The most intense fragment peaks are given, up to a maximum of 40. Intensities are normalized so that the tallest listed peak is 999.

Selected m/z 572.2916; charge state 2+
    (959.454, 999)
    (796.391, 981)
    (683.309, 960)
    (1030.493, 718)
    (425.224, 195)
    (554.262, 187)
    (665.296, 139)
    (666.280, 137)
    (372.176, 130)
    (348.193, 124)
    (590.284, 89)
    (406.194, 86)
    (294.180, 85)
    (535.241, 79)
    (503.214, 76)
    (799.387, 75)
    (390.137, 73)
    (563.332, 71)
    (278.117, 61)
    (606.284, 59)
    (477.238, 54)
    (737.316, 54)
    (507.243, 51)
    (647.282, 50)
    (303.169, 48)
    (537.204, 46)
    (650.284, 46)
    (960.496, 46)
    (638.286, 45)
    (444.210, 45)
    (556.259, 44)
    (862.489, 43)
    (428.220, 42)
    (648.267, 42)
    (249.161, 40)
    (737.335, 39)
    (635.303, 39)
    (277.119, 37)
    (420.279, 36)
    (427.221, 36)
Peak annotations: 294.18 y2, 425.22 y3, 554.26 y4, 683.31 y5, 796.39 y6, 959.45 y7, 1030.49 y8, 348.19 b3, 665.30 y5-H2O, 666.28 y5-NH3, 507.24 y8-NH3++, 372.18 int. LEE, 406.19 int. YLE, 477.24 int. AYLE, 503.21 int. LEEM, 535.24 int. YLEE, 537.20 int. EEMF
Peptide candidates:
1) LAYLEEMFK: 0.99
Mods: none; Molecular formula: C54H82N10O15S; Explained intensity: 81%; Neutral mass: 1142.569 Da

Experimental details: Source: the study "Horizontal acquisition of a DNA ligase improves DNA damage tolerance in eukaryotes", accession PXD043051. Biological source: Adineta vaga. Sample conditions: material: whole animal soluble protein extract. Digestion enzyme: trypsin. Which instrument? timsTOF Pro.